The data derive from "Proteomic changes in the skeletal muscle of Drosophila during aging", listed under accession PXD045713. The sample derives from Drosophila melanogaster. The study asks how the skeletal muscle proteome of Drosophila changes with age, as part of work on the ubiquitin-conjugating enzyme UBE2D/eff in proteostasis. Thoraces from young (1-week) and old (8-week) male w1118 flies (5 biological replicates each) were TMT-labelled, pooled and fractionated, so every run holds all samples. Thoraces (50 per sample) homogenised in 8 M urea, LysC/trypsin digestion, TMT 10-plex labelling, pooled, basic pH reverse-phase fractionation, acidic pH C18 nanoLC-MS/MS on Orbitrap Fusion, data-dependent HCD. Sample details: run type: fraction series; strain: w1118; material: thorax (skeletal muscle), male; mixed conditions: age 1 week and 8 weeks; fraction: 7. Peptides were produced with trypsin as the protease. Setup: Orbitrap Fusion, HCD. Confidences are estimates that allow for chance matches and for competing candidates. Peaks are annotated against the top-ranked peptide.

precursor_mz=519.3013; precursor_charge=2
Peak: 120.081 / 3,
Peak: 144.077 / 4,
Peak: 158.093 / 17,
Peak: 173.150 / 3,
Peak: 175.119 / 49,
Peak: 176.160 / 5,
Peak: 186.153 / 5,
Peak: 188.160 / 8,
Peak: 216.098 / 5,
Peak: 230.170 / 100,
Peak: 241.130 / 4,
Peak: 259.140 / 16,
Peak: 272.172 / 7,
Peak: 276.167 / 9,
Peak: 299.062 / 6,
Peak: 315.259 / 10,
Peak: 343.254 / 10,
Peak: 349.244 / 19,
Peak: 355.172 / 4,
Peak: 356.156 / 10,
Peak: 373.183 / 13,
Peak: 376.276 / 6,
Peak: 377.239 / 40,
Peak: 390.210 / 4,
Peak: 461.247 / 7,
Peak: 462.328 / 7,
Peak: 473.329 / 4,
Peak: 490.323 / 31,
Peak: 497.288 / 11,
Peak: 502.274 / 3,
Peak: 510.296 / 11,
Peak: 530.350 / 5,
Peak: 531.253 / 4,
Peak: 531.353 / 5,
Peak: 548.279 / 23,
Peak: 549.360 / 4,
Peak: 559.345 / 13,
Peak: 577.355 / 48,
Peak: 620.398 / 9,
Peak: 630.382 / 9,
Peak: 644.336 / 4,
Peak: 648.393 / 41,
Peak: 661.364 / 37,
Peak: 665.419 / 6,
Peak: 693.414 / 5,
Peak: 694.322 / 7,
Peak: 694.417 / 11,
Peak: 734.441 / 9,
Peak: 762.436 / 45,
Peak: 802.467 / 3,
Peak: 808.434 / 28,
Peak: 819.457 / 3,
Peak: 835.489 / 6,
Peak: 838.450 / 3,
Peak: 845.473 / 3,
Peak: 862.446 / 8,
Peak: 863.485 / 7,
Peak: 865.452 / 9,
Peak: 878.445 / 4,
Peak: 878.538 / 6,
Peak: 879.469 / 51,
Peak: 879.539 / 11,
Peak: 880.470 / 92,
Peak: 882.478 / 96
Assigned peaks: 230.170 whole tag; 175.119 y1; 577.355 b3; 762.436 b5; 648.393 b4; 377.239 b1; 661.364 y6; 490.323 b2; 548.279 y5; 349.244 a1; 158.093 y1-17; 259.140 y2-17; 559.345 b3-18; 373.183 y3-17; 510.296 parent-18(2+); 620.398 a4; 630.382 b4-18; 276.167 y2; 734.441 a5; 461.247 y4; 863.485 b6; 462.328 a2; 835.489 a6; 216.098 internal NT; 549.360 a3; 531.253 y5-17; 390.210 y3; 644.336 y6-17; 845.473 b6-18; 120.081 immonium F
Rank 1: (tmt)-FLSANTR
Match confidence: 99%
Precursor error: +1.2 ppm | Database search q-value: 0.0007 | Neutral mass: 1036.588 Da